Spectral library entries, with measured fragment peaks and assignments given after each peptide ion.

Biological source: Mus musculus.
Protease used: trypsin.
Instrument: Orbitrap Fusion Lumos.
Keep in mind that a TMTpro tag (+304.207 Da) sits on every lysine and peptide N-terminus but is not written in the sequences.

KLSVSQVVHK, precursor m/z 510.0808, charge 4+
110.0711, int 48 = imm H
175.1186, int 24
230.1699, int 20
282.1235, int 10
305.2139, int 30 = intact tag
323.2243, int 21
388.2877, int 18
389.2504, int 12
414.2779, int 17
442.2731, int 30
451.3192, int 96 = y1
454.3138, int 9
504.8555, int 8
534.3563, int 12
588.3779, int 54 = y2
632.3926, int 10
644.3460, int 15
687.4462, int 41 = y3
732.4573, int 10
850.6000, int 12 = b2
919.6228, int 8 = b3-H2O
937.6316, int 29 = b3
1001.6339, int 18
1005.5463, int 11
1019.1530, int 21 = p(2+)
1036.6989, int 36 = b4
1069.5433, int 9
1105.7209, int 20 = b5-H2O
1123.7332, int 40 = b5
1140.7581, int 11
1195.7086, int 10
1223.7931, int 25
1233.7792, int 18 = b6-H2O
1322.8654, int 10 = a7
1350.8586, int 39 = b7
1449.9203, int 11 = b8
1716.0269, int 23
1724.0410, int 30
1763.1187, int 85
1877.1801, int 100
Match probability: 99%

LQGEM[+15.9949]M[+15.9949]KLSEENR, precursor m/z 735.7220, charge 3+
175.1187, int 19 = y1
230.1699, int 34
289.1617, int 28 = y2
305.2140, int 30 = intact tag
321.2090, int 14
348.2559, int 6
388.2877, int 12
390.3031, int 12 = a1
417.2959, int 14
418.2048, int 9 = y3
418.2982, int 31 = b1
451.3199, int 15
530.3793, int 7
546.3572, int 12 = b2
547.2466, int 6 = y4
548.3727, int 11
603.3784, int 8 = b3
631.4246, int 8
634.2783, int 12 = y5
688.2900, int 8
693.0568, int 43
714.3907, int 24 = p-CH4SO(3+)
732.4214, int 9 = b4
1026.0182, int 6
1251.6946, int 12
1293.7635, int 7
1297.7670, int 8
1311.8114, int 6
1315.6790, int 7
1316.6833, int 32
1406.8142, int 33
1756.8821, int 6
1762.8895, int 7
1831.9183, int 7
1917.0171, int 24
1968.0084, int 10
1982.0127, int 15
2052.1350, int 11
2078.1575, int 100
2142.1523, int 67
Match probability: 99%

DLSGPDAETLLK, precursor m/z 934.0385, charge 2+
175.1186, int 16
215.1380, int 8 = TL internal
230.1698, int 45
233.1795, int 15
305.2140, int 26 = intact tag
388.2888, int 12
405.1401, int 9
420.2413, int 100 = b1
451.3193, int 100 = y1
505.3302, int 8 = a2
530.3301, int 25
533.3248, int 50 = b2
534.1797, int 14
564.4042, int 51 = y2
592.3599, int 9 = a3
620.3561, int 45 = b3
677.3776, int 42 = b4
677.4890, int 32 = y3
753.3390, int 8
778.5351, int 34 = y4
889.4573, int 85 = b6
907.5732, int 15 = y5
960.4932, int 24 = b7
978.6151, int 36 = y6
1086.5746, int 8
1089.5399, int 42 = b8
1146.5597, int 8
1172.5750, int 20 = b9-H2O
1190.5818, int 33 = b9
1190.7131, int 13
1247.7109, int 28 = y9
1285.6643, int 17 = b10-H2O
1303.6704, int 30 = b10
1334.7563, int 11 = y10
1416.7571, int 24 = b11
1447.8289, int 16 = y11
1689.9315, int 14
1694.9285, int 10
1705.9272, int 30
1849.0642, int 18
Match probability: 99%